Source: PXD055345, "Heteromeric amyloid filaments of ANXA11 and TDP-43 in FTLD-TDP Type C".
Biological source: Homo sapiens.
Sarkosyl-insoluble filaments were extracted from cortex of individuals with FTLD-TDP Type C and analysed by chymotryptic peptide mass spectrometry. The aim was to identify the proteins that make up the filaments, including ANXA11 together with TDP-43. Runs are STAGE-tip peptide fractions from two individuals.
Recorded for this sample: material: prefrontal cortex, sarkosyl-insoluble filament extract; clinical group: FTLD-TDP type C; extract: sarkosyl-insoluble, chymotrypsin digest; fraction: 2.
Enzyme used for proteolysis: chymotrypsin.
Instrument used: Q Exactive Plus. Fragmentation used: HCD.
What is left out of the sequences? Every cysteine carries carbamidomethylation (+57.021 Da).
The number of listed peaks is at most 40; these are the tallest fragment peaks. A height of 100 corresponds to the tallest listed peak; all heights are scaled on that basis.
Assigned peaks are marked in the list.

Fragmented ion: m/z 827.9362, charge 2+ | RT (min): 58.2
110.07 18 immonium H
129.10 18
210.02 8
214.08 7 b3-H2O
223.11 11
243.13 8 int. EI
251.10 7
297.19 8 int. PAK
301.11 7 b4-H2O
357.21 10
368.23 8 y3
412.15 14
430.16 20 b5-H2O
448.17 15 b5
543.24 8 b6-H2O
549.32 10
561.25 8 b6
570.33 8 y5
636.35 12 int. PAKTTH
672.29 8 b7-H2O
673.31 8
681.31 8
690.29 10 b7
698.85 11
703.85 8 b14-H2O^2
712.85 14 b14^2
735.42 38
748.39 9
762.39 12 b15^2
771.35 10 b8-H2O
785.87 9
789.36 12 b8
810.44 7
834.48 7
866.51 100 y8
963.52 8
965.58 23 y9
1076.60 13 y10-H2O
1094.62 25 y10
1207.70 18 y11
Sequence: GSSSEIEVPAKTTHVL
Confidence in the match: near certain, 99%
Modifications: none | Formula: C71H119N19O26 | Calculated monoisotopic mass: 1653.8574 Da | Precursor error: +0.3 ppm | Matched intensity: 67% | Bond coverage: 8 of 15 | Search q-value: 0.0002 | From protein: MICOS complex subunit MIC27 (APOOL, Q6UXV4) | Location: 202-217 | Taxon: Homo sapiens | Precursor neutral mass: 1653.858 Da | Residues whose order the peaks leave open: G1-E5, P9-K11